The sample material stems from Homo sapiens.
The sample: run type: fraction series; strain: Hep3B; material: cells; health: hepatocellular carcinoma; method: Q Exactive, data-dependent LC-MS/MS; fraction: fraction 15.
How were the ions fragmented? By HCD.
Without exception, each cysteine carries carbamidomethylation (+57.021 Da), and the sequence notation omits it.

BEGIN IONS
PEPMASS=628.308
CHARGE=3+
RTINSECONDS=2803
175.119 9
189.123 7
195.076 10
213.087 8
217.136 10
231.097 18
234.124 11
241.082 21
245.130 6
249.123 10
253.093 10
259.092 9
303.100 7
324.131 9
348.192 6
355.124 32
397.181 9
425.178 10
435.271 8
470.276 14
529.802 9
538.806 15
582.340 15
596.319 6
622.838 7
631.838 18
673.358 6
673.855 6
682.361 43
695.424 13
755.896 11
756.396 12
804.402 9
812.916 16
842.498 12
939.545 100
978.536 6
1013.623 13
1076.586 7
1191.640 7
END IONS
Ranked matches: {"EENFTADHPFLFFIR": 0.99}
Elemental formula: C90H123N21O24 | Calculated monoisotopic mass: 1881.9050 Da | Taxon: Homo sapiens | Observed mass: 1881.902 Da | Residues the ladder does not order: F13-I14
Assigned peaks: y1 (175.119) | y3 (435.271) | y4 (582.340) | y5 (695.424) | y6 (842.498) | y7 (939.545) | y7^2 (470.276) | y8^2 (538.806) | y9 (1191.640) | y9^2 (596.319) | y10^2 (631.838) | y11^2 (682.361) | y12^2 (755.896) | y13^2 (812.916) | b2 (259.092) | y10-H2O^2 (622.838) | y11-H2O^2 (673.358) | y13-NH3^2 (804.402) | b2-H2O (241.082) | b3-H2O (355.124) | a2 (231.097) | int. PF-CO (217.136) | int. PF (245.130) | int. FT (249.123) | int. DH (253.093) | int. ADH (324.131) | int. TADH (425.178) | y11-H2O^2 isotope (673.855) | y12^2 isotope (756.396)